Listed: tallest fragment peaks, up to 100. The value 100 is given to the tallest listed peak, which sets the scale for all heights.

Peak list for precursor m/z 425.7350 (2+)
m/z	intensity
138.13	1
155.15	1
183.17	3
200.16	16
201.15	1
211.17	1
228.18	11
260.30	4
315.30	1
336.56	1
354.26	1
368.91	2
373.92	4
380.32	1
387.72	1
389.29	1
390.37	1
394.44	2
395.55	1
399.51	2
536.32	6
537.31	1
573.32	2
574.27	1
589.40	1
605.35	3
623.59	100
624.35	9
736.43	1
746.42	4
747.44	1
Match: NLSFELK, probability 99%
Modifications: none
Formula: C39H63N9O12
Calculated mass: 849.4596 Da
Mass error: -4.9 ppm
Share of listed intensity explained: 76%
Cleavages seen: 3 of 6
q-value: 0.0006
Protein's organism: Pseudomonas putida
Residues the ladder does not order: N1-L2, F4-E5, L6-K7
Fragment ions:
623.59,y5+
200.16,a2+
228.18,b2+
536.32,y4+
260.30,y2+
605.35,y5-H2O+
537.31,y4+ iso1

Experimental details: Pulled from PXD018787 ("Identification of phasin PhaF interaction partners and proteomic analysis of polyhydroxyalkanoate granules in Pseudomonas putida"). Sample: Pseudomonas putida KT2440. Conditions of this sample: strain: KT2440; material: PHA granules; medium: M63 nitrogen-limited minimal medium with 15 mM sodium octanoate; time: 24 hours; extract: sucrose gradient granule isolation. Proteolysis: trypsin. Run on LTQ Orbitrap Velos, fragmented with CID. Low-resolution MS/MS; allow 0.5 m/z on fragment masses.